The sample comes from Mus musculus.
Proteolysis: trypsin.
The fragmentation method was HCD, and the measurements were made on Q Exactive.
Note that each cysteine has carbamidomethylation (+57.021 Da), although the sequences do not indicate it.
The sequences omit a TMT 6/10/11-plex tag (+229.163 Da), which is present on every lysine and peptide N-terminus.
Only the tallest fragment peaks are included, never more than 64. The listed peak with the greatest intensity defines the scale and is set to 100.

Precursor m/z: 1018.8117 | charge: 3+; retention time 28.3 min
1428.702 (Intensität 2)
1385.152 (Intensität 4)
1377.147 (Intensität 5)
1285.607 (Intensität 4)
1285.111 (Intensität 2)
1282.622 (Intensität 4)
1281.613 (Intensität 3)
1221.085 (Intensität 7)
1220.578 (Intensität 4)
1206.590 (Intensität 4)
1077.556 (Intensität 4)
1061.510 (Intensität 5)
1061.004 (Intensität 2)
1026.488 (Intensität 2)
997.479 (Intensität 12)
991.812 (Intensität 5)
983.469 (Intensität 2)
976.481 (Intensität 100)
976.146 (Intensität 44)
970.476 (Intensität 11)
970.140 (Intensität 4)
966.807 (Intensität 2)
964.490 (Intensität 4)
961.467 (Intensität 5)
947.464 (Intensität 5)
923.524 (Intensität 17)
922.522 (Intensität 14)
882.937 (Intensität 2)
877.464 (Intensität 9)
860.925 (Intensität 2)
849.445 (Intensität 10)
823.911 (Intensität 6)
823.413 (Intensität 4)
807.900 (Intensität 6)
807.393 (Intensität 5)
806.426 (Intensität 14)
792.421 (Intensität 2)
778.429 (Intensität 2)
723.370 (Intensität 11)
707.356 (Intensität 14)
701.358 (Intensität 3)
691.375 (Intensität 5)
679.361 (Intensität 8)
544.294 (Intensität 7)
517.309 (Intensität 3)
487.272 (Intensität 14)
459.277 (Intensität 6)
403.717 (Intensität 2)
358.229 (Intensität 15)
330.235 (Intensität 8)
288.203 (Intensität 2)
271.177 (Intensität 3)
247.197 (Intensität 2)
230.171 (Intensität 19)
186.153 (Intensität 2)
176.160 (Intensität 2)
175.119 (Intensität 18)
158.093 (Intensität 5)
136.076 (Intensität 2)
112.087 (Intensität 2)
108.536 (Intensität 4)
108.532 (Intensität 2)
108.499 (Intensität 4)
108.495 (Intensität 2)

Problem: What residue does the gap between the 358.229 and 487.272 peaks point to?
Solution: The distance between the peaks is 129.043, which fits the residue mass of glutamate (E), 129.043.

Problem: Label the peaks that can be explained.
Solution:
112.09: R-NH3 immonium
136.08: Y immonium
158.09: y1-NH3
175.12: y1
230.17: tag ion
271.18: y2-NH3
288.20: y2
330.24: a1
358.23: b1
459.28: a2
487.27: b2
517.31: y4
544.29: b3
679.36: a4
691.38: y6
707.36: b4
778.43: a5
792.42: y7
806.43: b5
877.46: b6
947.46: b7-NH3
964.49: b7
997.48: parent-CH4SO+++
1077.56: y10-CH4SO
1206.59: y11-CH4SO
1281.61: b10
1282.62: b10 isotope

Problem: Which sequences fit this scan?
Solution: QEGYVASSTEAEM(ox)RETTM(ox)TSSTQIR
Match confidence: 99%

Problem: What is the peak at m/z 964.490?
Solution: Assignment for m/z 964.490: b7, i.e. the first 7 residues (QEGYVAS), charge 1+.

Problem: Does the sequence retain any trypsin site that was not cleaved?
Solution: Number missed: 1, directly after R14.